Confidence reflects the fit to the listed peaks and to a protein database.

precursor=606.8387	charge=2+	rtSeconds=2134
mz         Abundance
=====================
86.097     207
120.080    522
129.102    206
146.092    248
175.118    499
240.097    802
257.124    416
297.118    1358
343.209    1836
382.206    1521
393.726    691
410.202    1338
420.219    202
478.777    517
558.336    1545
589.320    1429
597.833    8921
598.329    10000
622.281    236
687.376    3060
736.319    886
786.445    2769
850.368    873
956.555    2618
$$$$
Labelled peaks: y1 +R = 175.12, y3 +PA = 343.21, y5 +SK = 558.34, y6 +E = 687.38, y7 +V = 786.45, y7^2 = 393.73, y9 +GL = 956.56, y9^2 = 478.78, b2 +QQ = 257.12, b2-NH3 = 240.10, b3-NH3 = 297.12, b4-NH3 = 410.20, prec-H2O^2 = 597.83, prec-NH3^2 = 598.33, imm L/I = 86.10
Peptide call: QQGLVESKPAR (near certain, 99%)
Modifications: none
Formula: C51H89N17O17
Theoretical neutral mass: 1211.6622 Da
Error: +0.5 ppm
Matched intensity: 86%
Cleavages seen: 6 of 10
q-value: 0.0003
Species: Pseudomonas putida
Observed mass: 1211.663 Da
Order not fixed by the main ion series: G3-L4, S7-K8, P9-A10
Likely co-fragmented peptide: GTGFNNSDGTSR [z=2] - y4 = 420.22, y6 = 622.28, y7 = 736.32, y8 = 850.37

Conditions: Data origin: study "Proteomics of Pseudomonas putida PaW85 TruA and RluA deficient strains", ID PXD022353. Species of origin: Pseudomonas putida KT2440. Recorded for this sample: strain: PaW85 (KT2440 isogenic); material: whole cells; genotype: rluA deletion; medium: M9 glucose + casamino acids; time: mid-log phase. The protein sample was treated with trypsin for digestion. Measured on LTQ Orbitrap XL.